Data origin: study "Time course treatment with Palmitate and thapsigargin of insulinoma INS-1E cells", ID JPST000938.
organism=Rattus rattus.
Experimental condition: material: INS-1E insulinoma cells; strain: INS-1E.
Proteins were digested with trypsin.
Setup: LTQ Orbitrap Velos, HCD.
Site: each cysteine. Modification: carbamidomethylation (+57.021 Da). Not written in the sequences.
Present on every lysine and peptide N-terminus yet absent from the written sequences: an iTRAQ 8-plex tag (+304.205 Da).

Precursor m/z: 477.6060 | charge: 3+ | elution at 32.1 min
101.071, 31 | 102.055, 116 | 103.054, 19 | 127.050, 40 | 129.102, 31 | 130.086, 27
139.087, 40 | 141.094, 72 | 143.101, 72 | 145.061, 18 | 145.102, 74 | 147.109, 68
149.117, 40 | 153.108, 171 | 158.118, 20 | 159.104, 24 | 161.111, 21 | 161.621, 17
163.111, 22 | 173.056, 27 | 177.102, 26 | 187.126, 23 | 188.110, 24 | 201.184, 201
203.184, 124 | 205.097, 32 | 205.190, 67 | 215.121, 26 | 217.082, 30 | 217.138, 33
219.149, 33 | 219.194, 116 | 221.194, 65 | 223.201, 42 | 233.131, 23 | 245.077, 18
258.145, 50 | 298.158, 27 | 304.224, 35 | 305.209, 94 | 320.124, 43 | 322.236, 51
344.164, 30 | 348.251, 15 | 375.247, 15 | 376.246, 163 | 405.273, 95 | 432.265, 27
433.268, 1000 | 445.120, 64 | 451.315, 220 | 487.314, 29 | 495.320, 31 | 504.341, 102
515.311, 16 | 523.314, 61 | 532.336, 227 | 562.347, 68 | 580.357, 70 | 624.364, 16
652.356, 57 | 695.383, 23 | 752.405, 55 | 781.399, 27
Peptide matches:
1) QVFGDEK | 99%
Elemental formula: C50[13C]14H103N15[15N]2O19
Calculated mass: 1429.8027 Da
Precursor error: -4.5 ppm
Intensity explained: 51%
Backbone bonds with an ion: 6 of 6
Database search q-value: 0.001
Neutral mass: 1429.796 Da
Fragment assignments: 101.071 [imm(Q)], 102.055 [imm(E)], 145.061 [internal GD-CO], 173.056 [internal GD], 177.102 [internal FG-CO], 205.097 [internal FG], 217.082 [internal DE-CO], 245.077 [internal DE], 305.209 [intact tag], 320.124 [internal FGD], 405.273 [a1], 433.268 [b1], 451.315 [y1], 504.341 [a2], 515.311 [b2-NH3], 532.336 [b2], 562.347 [y2-H2O], 580.357 [y2], 695.383 [y3], 752.405 [y4]